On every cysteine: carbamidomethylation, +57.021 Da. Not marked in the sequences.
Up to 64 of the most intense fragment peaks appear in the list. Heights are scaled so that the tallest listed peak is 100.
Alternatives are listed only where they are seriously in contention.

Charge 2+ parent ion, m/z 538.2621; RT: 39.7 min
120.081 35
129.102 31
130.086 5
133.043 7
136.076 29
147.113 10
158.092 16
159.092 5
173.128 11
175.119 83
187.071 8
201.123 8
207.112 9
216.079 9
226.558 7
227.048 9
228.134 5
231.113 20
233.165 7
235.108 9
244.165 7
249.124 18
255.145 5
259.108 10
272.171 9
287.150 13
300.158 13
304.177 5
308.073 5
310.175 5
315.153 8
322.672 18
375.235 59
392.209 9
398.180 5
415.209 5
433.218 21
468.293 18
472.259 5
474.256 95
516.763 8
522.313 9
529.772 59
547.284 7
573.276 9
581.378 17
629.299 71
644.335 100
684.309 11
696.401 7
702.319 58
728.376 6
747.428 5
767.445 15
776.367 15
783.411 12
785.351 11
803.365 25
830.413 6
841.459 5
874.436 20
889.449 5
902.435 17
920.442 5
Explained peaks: F immonium 120.08, y1-NH3+ 158.09, y1+ 175.12, b2+ 187.07, b3+ 300.16, y5++ 315.15, y5+ 629.30, y6+ 776.37, y7+ 889.45
Rank 1: ADLFPNNER, 95%
Modifications: none
Intensity explained: 22%
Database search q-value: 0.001
Precursor neutral mass: 1074.510 Da
Order not shown by the fragments: A1-D2, P5-E8

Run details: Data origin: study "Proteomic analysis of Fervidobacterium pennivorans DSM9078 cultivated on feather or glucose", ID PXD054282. Organism: Fervidobacterium pennivorans DSM 9078. Sample conditions: strain: DSM 9078; genome: CP003260. The enzyme used for digestion was trypsin. Analysis was carried out on Orbitrap Exploris 480.